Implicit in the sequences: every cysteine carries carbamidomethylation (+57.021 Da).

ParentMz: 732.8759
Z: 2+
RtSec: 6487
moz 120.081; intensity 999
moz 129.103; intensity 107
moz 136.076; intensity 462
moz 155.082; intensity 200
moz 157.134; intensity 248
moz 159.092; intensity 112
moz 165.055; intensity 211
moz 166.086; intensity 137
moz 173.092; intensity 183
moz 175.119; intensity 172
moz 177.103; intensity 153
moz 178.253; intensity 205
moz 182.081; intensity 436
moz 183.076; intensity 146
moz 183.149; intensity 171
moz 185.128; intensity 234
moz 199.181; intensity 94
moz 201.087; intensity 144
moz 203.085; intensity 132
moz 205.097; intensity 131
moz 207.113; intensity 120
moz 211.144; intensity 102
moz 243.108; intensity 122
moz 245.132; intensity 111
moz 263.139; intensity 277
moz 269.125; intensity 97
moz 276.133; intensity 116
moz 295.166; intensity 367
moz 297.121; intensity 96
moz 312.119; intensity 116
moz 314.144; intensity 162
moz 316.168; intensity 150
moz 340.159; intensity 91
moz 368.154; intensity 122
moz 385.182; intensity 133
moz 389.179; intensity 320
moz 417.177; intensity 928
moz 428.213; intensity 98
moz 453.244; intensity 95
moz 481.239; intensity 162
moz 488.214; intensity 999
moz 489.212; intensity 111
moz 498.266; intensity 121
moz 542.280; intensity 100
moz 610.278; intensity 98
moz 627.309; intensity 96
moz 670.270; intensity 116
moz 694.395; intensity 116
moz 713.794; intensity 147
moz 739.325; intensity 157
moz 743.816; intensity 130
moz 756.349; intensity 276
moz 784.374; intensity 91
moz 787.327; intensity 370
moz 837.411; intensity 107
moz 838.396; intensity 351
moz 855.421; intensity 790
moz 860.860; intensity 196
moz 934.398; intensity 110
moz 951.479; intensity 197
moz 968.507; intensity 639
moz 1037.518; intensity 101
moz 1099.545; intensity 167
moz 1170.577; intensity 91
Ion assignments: y1 +Y (182.081); y2 +L (295.166); b3 +AGN (243.108); b4 +A (314.144); b5 +A (385.182); b6 +L (498.266); b7 +E (627.309); b8 +E (756.349); b9 +V (855.421); b10 +I (968.507); b11 +M (1099.545); b12 +A (1170.577); b4-NH3 (297.121); b5-NH3 (368.154); b6-NH3 (481.239); b7-NH3 (610.278); b8-NH3 (739.325); b9-H2O (837.411); b9-NH3 (838.396); b10-NH3 (951.479); IMA internal (316.168); Imm-Y (136.076)
Best match: AGNAALEEVIMALY 99%
Modified residues: none
Share of listed intensity explained: 37%
Bonds covered: 11 of 13
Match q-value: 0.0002
Neutral mass: 1463.737 Da
Residues the ladder does not order: A1-N3

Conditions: Species: Moorella thermoacetica ATCC 39073. Sample details: strain: ATCC 39073. Protein cleavage by trypsin. Acquired on Orbitrap Fusion Lumos with HCD.